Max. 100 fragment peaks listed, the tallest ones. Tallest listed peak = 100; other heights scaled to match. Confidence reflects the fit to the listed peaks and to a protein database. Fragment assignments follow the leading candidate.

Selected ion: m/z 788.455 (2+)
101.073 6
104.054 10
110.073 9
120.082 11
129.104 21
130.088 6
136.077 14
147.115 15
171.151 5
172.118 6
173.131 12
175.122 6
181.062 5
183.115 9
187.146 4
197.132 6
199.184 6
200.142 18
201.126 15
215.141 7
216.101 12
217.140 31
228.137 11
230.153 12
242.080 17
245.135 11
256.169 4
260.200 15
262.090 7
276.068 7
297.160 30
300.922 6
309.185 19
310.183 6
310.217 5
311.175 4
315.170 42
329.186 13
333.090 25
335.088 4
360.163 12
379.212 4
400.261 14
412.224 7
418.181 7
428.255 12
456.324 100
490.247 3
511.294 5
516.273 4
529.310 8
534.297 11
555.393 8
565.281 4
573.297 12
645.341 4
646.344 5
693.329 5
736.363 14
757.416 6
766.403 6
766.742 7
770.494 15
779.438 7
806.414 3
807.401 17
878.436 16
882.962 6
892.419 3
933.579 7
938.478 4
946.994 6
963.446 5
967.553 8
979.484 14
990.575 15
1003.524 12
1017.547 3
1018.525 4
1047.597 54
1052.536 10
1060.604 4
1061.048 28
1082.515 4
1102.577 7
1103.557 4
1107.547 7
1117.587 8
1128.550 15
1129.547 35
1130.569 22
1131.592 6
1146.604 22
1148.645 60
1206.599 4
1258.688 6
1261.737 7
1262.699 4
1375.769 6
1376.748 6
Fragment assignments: 101.073 (Imm-Q) | 129.104 (y1-H2O) | 130.088 (y1-NH3) | 136.077 (Imm-Y) | 147.115 (y1) | 173.131 (a2) | 183.115 (b2-H2O) | 201.126 (b2) | 216.101 (internal TGG) | 260.200 (y2) | 297.160 (b3-H2O) | 310.217 (internal PVL) | 311.175 (internal TNL-H2O) | 315.170 (b3) | 329.186 (internal TNL) | 400.261 (a4) | 412.224 (internal SQVP) | 428.255 (b4) | 456.324 (y4) | 511.294 (b5-H2O) | 529.310 (b5) | 555.393 (y5) | 770.494 (y7) | 806.414 (b8) | 990.575 (y9) | 1047.597 (y10) | 1102.577 (b11-H2O) | 1103.557 (b11-NH3) | 1148.645 (y11) | 1261.737 (y12) | 1375.769 (y13)
Best match: VTNLTGGYSQVPVLK
Confidence in the match: firm, 99%
Elemental formula: C71H118N18O22
Calculated monoisotopic mass: 1574.8668 Da
Matched intensity: 46%
Taxon: Carnobacterium maltaromaticum
Measured neutral mass: 1574.895 Da
Residues whose order the peaks leave open: V1-T2, G7-Y8, S9-Q10, P12-V13

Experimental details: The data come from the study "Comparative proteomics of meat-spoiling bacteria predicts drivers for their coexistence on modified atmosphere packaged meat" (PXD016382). Sample details: material: bacterial cells; medium: meat simulation medium; time: exponential growth phase. Proteolysis: trypsin. The instrument was Q Exactive HF-X, and the fragmentation method was HCD.